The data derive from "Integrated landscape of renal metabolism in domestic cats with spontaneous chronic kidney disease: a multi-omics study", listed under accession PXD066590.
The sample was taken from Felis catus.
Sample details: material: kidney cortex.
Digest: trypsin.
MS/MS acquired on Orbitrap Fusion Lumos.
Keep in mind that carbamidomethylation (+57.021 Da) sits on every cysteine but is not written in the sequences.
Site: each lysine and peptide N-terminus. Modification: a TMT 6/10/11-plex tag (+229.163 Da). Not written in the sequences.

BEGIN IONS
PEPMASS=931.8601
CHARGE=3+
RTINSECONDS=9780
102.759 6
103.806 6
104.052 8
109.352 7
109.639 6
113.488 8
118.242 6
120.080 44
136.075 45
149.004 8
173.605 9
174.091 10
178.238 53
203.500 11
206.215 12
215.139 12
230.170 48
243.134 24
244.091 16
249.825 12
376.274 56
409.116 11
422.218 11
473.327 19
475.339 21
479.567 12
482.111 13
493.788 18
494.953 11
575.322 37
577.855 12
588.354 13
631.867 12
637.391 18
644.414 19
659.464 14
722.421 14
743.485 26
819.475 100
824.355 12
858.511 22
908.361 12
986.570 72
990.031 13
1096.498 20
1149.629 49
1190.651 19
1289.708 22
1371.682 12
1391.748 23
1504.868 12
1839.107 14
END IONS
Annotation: 376.274 (y1 +K); 722.421 (y5); 819.475 (y6 +P); 1190.651 (y10); 1289.708 (y11 +V); 644.414 (b4); 743.485 (b5 +V); 858.511 (b6 +D); 986.570 (b7 +Q); 1149.629 (b8 +Y); 1391.748 (b10 +LE); 215.139 (LT internal); 243.134 (LE internal); 244.091 (DQ internal); 136.075 (imm. Y); 230.170 (tag ion)
Top hit: ILTSVDQYLELVGNSLPGTTSK [99%]
PTMs: only the fixed ones
Molecular formula: C119[13C]8H211N27[15N]2O40
Calculated mass: 2792.5577 Da
Bonds covered: 11 of 21
Precursor neutral mass: 2792.558 Da
Order not shown by the fragments: I1-S4, L9-E10, G13-L16, G18-S21